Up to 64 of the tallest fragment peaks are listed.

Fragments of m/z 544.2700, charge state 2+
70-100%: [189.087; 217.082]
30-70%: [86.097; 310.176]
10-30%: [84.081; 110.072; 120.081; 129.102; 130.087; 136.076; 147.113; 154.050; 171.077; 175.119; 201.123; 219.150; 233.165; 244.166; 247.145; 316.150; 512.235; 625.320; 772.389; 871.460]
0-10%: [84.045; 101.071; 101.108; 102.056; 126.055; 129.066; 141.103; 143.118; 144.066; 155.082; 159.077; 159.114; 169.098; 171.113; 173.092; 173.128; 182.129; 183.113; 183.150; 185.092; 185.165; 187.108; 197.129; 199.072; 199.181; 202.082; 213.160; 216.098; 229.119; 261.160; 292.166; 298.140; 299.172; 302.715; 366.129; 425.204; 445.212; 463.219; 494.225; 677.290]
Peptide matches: {"SEVFISDYK": "99%"}
Mods: none | Mass error: +1.9 ppm | Backbone bonds with an ion: 7 of 8 | Source protein: Non-muscle myosin heavy chain II (nmy-2, Q22869) | Protein positions: 881-889 | Measured neutral mass: 1086.525 Da
Identified fragments:
84.045,E-H2O immonium
84.081,K-NH3 immonium
86.097,L/I immonium
101.108,K immonium
102.056,E immonium
120.081,F immonium
129.102,y1-H2O
130.087,y1-NH3
136.076,Y immonium
147.113,y1
173.128,internal-IS-CO
183.113,internal-IS-H2O
189.087,a2
199.072,b2-H2O
201.123,internal-IS
217.082,b2
219.150,internal-VF-CO
229.119,internal-EV
233.165,internal-FI-CO
247.145,internal-VF
261.160,internal-FI
292.166,y2-H2O
298.140,b3-H2O
310.176,y2
316.150,b3
366.129,internal-SDY
425.204,y3
445.212,b4-H2O
463.219,b4
494.225,y4-H2O
512.235,y4
625.320,y5
772.389,y6
871.460,y7

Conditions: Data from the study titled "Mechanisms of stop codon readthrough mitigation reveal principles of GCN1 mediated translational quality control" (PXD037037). The study covers Caenorhabditis elegans and Homo sapiens. The protease here was trypsin. How were the spectra acquired? On Q Exactive HF, using HCD.